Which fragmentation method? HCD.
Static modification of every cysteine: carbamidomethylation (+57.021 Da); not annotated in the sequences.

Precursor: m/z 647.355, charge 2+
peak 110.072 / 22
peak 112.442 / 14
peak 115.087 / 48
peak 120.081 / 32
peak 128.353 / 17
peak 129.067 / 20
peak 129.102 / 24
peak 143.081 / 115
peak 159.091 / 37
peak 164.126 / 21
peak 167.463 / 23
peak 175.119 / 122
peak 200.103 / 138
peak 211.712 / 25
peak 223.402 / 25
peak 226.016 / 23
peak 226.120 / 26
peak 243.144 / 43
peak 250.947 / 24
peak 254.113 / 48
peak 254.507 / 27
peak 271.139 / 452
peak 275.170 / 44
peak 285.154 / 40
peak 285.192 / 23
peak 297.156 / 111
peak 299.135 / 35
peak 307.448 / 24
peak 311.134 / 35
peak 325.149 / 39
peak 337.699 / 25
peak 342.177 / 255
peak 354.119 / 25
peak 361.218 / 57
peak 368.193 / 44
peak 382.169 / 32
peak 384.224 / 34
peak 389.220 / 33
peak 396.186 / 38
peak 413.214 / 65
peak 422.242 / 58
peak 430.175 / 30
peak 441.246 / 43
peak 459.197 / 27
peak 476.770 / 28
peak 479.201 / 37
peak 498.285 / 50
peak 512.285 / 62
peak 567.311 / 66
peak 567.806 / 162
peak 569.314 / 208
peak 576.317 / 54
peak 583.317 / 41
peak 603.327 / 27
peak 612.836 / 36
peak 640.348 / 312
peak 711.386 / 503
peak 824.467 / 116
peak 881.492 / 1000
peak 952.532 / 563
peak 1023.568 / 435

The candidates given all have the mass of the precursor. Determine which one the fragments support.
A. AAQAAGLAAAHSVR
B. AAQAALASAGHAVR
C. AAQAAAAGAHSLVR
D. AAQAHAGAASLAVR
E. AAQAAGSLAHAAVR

Choose A, AAQAAGLAAAHSVR.

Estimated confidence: 99%
Peak annotations: Imm-H at 110.072; a2 at 115.087; internal AG at 129.067; b2 at 143.081; y1 at 175.119; internal AQ at 200.103; a3 at 243.144; b3-NH3 at 254.113; b3 at 271.139; b4-NH3 at 325.149; b4 at 342.177; y3 at 361.218; b5-NH3 at 396.186; b5 at 413.214; y9++ at 441.246; y10++ at 476.770; y11++ at 512.285; y12-H2O++ at 567.311; y12-NH3++ at 567.806; y5 at 569.314; y12++ at 576.317; b7 at 583.317; y13-NH3++ at 603.327; y6 at 640.348; y7 at 711.386; y8 at 824.467; y9 at 881.492; y10 at 952.532; y11 at 1023.568